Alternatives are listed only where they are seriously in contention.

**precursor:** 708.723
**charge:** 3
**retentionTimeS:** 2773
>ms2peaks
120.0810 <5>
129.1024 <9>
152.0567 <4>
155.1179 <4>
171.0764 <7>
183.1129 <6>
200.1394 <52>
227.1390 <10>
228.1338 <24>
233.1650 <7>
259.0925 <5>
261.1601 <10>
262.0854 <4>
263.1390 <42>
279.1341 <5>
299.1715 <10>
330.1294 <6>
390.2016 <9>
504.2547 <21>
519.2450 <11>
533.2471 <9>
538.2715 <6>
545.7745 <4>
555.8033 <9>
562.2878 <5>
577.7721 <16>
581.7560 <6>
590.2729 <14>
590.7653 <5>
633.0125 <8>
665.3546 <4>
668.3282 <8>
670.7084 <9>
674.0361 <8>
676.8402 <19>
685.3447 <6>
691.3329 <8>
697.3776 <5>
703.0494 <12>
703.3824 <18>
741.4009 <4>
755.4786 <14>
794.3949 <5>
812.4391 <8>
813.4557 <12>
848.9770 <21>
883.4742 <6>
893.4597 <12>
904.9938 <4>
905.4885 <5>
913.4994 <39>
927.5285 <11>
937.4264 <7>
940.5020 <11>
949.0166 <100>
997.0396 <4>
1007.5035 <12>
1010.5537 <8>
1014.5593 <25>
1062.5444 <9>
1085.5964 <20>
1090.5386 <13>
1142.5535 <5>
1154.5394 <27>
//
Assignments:
755.4786,y7
927.5285,y9 +GD
1014.5593,y10 +S
1085.5964,y11 +A
813.4557,y15++
848.9770,y16++ +A
913.4994,y17++ +E
949.0166,y18++ +A
633.0125,y18+++
670.7084,y19+++ +L
228.1338,b2 +NL
299.1715,b3 +A
555.8033,b10++
685.3447,b13++ +SGD
997.0396,b19++
904.9938,y17-NH3++
893.4597,b8-H2O
200.1394,a2
703.0494,precursor-NH3+++
703.3824,precursor-NH3+++ M+1
905.4885,y17-NH3++ M+1
Leading candidate: NLAEAQRQKASGDSARPVLL
Certainty: confident, 99%
PTMs: none | Explained intensity: 51% | Cleavages seen: 10 of 19 | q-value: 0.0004 | Order not fixed by the main ion series: Q6-K9, G12-D13, S14-L19

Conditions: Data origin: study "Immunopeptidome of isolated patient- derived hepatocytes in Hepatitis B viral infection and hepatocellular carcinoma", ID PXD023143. The sample was sourced from Homo sapiens. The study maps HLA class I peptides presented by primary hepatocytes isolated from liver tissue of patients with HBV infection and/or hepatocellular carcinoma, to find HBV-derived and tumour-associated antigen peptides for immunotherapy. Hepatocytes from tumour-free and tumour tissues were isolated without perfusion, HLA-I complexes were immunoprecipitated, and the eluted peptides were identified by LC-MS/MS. Recorded for this sample: extract: HLA-I bound peptides (immunoprecipitation). Protease digestion: not performed. The spectra come from Orbitrap Fusion Lumos, and fragmentation was by HCD.